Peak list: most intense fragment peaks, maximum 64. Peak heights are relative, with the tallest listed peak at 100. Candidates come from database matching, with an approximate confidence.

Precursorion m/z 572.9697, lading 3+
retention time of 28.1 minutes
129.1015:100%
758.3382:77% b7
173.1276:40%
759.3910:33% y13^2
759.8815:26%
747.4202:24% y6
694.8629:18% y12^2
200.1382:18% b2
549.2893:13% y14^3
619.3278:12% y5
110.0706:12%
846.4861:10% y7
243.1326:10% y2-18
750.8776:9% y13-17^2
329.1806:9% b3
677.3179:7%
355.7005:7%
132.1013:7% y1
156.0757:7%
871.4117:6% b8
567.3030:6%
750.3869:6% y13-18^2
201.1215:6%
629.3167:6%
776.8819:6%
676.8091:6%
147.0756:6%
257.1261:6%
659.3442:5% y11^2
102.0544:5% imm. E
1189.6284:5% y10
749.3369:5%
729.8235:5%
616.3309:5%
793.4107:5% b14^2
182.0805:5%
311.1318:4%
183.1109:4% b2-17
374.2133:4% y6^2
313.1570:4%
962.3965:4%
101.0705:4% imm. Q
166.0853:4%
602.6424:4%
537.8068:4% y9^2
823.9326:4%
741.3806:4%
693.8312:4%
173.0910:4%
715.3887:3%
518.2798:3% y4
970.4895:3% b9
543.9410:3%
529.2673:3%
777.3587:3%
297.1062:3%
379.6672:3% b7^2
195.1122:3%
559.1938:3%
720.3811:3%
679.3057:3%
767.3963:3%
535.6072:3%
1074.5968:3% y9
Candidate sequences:
1. AKEAQDDLVKTKEEL (confident, 99%)
Chemical formula: C73H125N19O28
Theoretical neutral mass: 1715.8941 Da
Error: -4.0 ppm
Matched intensity: 48%
Bond coverage: 12 of 14
Residues whose order the peaks leave open: K12-E14

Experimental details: The origin of the sample is Homo sapiens. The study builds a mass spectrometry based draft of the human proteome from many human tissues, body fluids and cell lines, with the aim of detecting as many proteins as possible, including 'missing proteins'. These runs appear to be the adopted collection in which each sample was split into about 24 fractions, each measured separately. Precursor fragmentation: HCD.